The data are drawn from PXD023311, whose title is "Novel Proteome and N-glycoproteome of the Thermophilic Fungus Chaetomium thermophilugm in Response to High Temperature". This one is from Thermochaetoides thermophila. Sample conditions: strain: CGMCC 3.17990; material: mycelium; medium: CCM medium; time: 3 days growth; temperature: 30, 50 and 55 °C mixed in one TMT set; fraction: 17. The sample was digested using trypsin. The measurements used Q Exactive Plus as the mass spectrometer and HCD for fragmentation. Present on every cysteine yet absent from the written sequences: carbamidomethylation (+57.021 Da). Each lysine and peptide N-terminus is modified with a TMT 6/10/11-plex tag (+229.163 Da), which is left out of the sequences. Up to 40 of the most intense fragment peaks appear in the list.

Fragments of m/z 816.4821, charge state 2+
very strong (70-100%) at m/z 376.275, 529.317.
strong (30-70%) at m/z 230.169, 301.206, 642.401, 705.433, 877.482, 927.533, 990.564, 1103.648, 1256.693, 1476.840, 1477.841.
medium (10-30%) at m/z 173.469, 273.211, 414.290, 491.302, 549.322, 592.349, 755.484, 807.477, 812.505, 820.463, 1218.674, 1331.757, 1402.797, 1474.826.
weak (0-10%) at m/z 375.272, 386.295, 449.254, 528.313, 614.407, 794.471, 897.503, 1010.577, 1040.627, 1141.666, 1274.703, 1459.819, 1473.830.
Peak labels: [(529.32, "b3+"), (376.28, "y1+"), (705.43, "y4+"), (230.17, "cleaved tag"), (877.48, "y6+"), (927.53, "b7+"), (990.56, "y7+"), (642.40, "b4+"), (1103.65, "y8+"), (301.21, "b1+"), (1256.69, "b10+"), (755.48, "b5+"), (1218.67, "y9+"), (414.29, "b2+"), (1331.76, "y10+"), (807.48, "precursor-H2O++"), (491.30, "y2+"), (592.35, "y3+"), (820.46, "y5+"), (273.21, "a1+"), (812.51, "b6+"), (386.30, "a2+"), (1141.67, "b9+"), (614.41, "a4+")]
Rank 1: AIDILGDLTDK [0.99]
Modifications: only the fixed ones
Elemental formula: C67[13C]8H128N14[15N]2O23
Calculated mass: 1630.9547 Da
Matched intensity: 78%
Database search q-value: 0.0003
Protein: Malate dehydrogenase (CTHT_0070260, G0SHJ7)
Position in protein: 291-301
Taxon: Chaetomium thermophilum
Precursor neutral mass: 1630.950 Da